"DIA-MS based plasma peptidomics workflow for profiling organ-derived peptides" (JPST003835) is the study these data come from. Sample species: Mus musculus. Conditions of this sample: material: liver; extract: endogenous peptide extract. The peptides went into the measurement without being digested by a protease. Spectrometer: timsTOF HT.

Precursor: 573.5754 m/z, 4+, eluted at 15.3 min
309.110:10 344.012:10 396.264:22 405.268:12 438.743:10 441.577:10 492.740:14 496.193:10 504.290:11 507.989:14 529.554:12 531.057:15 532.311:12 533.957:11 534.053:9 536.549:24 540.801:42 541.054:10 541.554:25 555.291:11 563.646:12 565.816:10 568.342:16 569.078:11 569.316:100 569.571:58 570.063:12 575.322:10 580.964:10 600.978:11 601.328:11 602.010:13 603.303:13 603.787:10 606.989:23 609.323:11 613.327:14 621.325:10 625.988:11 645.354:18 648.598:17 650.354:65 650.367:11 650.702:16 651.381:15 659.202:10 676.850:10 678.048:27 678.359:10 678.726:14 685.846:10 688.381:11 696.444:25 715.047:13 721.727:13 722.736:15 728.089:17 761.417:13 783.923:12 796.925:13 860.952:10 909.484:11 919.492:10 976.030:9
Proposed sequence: KTLPQKIQELKGSQDKHAEL, 0.90
Formula: C100H171N29O32 | Theoretical neutral mass: 2290.2645 Da | Precursor error: +3.5 ppm | Share of listed intensity explained: 34% | Backbone bonds with an ion: 7 of 19 | Organism: Mus musculus | Precursor neutral mass: 2290.272 Da | Residues the ladder does not order: T2-L3, P4-Q5, Q8-E9, L10-K11, G12-L20
Fragment matches: 396.264 -> b7-18^2+ | 405.268 -> b7^2+ | 492.740 -> y9^2+ | 568.342 -> b5 | 569.078 -> p-18^4+ | 569.316 -> p-17^4+ | 569.571 -> p-17^4+ isotope | 575.322 -> y15^3+ | 613.327 -> y11^2+ | 650.354 -> y17^3+ | 696.444 -> b6 | 721.727 -> y19^3+